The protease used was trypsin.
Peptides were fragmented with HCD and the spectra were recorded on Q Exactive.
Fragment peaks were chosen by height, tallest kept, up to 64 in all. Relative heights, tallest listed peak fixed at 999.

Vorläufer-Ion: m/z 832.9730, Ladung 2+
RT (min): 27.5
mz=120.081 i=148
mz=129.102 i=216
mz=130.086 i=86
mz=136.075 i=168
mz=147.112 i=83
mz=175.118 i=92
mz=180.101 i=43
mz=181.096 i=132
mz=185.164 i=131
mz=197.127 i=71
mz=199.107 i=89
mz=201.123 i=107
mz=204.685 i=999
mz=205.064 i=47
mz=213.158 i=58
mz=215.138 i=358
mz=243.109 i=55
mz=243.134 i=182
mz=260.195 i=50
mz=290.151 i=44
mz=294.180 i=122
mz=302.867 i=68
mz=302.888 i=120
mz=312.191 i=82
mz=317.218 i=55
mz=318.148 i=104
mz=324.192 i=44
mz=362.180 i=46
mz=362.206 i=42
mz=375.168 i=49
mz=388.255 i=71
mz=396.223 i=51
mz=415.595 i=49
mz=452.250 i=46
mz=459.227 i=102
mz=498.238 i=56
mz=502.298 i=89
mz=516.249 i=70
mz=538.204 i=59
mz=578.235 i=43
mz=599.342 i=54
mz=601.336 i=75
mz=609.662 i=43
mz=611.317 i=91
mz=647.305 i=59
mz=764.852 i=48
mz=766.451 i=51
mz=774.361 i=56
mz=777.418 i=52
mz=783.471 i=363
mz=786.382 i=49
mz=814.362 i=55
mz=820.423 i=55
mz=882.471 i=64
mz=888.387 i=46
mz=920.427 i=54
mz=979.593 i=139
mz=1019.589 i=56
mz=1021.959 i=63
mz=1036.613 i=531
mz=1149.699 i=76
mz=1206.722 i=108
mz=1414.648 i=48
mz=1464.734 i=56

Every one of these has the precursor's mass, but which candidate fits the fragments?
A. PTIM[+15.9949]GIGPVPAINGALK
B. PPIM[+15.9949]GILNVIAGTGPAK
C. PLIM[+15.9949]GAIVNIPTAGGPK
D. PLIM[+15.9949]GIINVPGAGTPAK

PTIM[+15.9949]GIGPVPAINGALK (A). How many b and y ions match? 14 for A, 2 for B, 1 for C and 2 for D.

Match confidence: 99%
Peak labels: 147.112 (y1), 260.195 (y2), 388.255 (y4), 502.298 (y5), 783.471 (y8), 979.593 (y10), 1036.613 (y11), 1149.699 (y12), 1206.722 (y13), 199.107 (b2), 312.191 (b3), 459.227 (b4), 516.249 (b5), 882.471 (b9), 129.102 (y1-H2O), 130.086 (y1-NH3), 766.451 (y8-NH3), 1019.589 (y11-NH3), 181.096 (b2-H2O), 294.180 (b3-H2O), 452.250 (b5-CH4SO), 498.238 (b5-H2O), 611.317 (b6-H2O), 243.109 (internal-NGA), 318.148 (internal-IM[+15.9949]G), 375.168 (internal-M[+15.9949]GIG), 396.223 (internal-PAIN)